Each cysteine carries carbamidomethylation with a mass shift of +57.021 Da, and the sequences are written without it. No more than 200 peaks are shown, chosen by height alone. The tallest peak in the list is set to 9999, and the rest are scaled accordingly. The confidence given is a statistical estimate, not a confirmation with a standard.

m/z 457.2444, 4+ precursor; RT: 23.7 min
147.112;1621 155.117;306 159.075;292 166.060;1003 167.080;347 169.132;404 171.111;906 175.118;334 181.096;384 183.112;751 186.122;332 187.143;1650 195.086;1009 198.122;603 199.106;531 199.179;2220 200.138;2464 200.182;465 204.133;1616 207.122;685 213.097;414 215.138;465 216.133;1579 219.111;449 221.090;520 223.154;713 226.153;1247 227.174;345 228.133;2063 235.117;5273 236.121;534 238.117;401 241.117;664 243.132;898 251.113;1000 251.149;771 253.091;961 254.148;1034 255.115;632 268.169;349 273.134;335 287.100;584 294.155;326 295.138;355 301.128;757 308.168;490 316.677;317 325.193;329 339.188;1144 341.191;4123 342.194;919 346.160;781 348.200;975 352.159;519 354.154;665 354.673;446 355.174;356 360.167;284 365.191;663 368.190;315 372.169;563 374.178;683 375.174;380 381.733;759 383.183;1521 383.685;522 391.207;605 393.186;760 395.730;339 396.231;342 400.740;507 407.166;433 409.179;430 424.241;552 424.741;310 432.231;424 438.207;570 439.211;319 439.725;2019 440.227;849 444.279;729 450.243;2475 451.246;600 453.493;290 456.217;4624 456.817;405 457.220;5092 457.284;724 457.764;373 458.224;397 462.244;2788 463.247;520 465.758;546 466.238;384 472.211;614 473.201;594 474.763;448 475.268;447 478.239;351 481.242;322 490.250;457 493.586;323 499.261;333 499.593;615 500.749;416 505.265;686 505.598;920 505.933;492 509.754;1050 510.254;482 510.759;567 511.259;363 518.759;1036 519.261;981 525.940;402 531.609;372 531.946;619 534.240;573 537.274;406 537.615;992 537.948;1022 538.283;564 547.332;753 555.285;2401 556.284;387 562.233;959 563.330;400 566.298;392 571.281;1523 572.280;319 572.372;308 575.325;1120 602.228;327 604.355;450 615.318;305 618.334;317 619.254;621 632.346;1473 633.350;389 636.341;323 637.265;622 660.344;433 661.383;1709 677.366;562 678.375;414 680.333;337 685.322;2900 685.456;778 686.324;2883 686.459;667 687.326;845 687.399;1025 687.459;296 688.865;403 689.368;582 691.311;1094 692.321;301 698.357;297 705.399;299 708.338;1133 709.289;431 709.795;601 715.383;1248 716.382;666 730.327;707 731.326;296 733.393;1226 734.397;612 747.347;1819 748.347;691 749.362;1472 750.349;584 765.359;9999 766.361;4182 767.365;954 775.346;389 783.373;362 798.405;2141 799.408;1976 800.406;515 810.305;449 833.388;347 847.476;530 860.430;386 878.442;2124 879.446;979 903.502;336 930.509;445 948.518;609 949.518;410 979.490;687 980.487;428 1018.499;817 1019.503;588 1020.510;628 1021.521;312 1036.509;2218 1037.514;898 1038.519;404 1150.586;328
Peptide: SKPHLNIGTIGH[Oxidation]VDHGK (0.60); SKPHLNIGTIGHVDH[Oxidation]GK (0.05)
Localization is not certain.
Ions assigned, assuming the first: [(147.112, "y1"), (159.075, "GT internal"), (171.111, "IG internal"), (186.122, "y2-H2O"), (187.143, "TI-CO internal"), (195.086, "HG internal"), (198.122, "b2-H2O"), (199.106, "b2-NH3"), (200.138, "LN-CO internal"), (204.133, "y2"), (207.122, "PH-CO internal"), (215.138, "TI internal"), (216.133, "b2"), (223.154, "HL-CO internal"), (226.153, "KP internal"), (228.133, "LN internal"), (235.117, "PH internal"), (236.121, "PH internal 13C"), (251.149, "HL internal"), (253.091, "DH internal"), (339.188, "b6 2+"), (341.191, "y3"), (342.194, "y3 13C"), (346.160, "y6-NH3 2+"), (348.200, "PHL internal"), (352.159, "VDH internal"), (354.673, "y6 2+"), (355.174, "y6 2+ 13C"), (365.191, "HLN internal"), (374.178, "y7-H2O 2+"), (383.183, "y7 2+"), (383.685, "y7 2+ 13C"), (395.730, "b7 2+"), (396.231, "b7 2+ 13C"), (409.179, "VDHG internal"), (424.241, "b8 2+"), (424.741, "b8 2+ 13C"), (432.231, "b4-H2O"), (438.207, "y4-H2O"), (439.211, "y4-H2O 13C"), (439.725, "y8 2+"), (440.227, "y8 2+ 13C"), (450.243, "b4"), (451.246, "b4 13C"), (462.244, "PHLN internal"), (463.247, "PHLN internal 13C"), (465.758, "b9-H2O 2+"), (474.763, "b9 2+"), (475.268, "b9 2+ 13C"), (481.242, "y9-H2O 2+"), (490.250, "y9 2+"), (505.265, "y14 3+"), (505.598, "y14 3+ 13C"), (505.933, "y14 3+ 13C2"), (509.754, "y10-H2O 2+"), (510.254, "y10-H2O 2+ 13C"), (510.759, "y10-H2O 2+ 13C2"), (511.259, "y10-H2O 2+ 13C3"), (518.759, "y10 2+"), (519.261, "y10 2+ 13C"), (537.274, "y5-H2O"), (537.615, "y15 3+"), (537.948, "y15 3+ 13C"), (538.283, "y15 3+ 13C2"), (555.285, "y5"), (556.284, "y5 13C"), (563.330, "b5"), (566.298, "y11-H2O 2+"), (575.325, "PHLNI internal"), (632.346, "PHLNIG internal"), (633.350, "PHLNIG internal 13C"), (636.341, "b12 2+"), (660.344, "b6-NH3"), (677.366, "b6"), (678.375, "b6 13C"), (688.865, "y13 2+"), (689.368, "y13 2+ 13C"), (691.311, "y6-NH3"), (692.321, "y6-NH3 13C"), (708.338, "y6"), (747.347, "y7-H2O"), (748.347, "y7-H2O 13C"), (765.359, "y7"), (766.361, "y7 13C"), (767.365, "y7 13C2"), (847.476, "b8"), (860.430, "y8-H2O"), (878.442, "y8"), (879.446, "y8 13C"), (930.509, "b9-H2O"), (948.518, "b9"), (949.518, "b9 13C"), (979.490, "y9"), (980.487, "y9 13C"), (1018.499, "y10-H2O"), (1019.503, "y10-H2O 13C"), (1020.510, "y10-H2O 13C2"), (1021.521, "y10-H2O 13C3"), (1036.509, "y10"), (1037.514, "y10 13C"), (1038.519, "y10 13C2")]

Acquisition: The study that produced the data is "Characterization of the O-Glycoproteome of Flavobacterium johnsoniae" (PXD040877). Species sampled: Flavobacterium johnsoniae UW101. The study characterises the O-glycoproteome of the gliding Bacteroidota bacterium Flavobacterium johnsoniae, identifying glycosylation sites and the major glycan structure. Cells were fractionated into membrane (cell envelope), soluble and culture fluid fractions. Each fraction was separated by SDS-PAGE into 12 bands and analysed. Recorded for this sample: strain: UW101; material: soluble fraction; extract: SDS-PAGE gel bands, trypsin digest. The proteins were cleaved with trypsin. Mass spectrometer used: Orbitrap Fusion Lumos.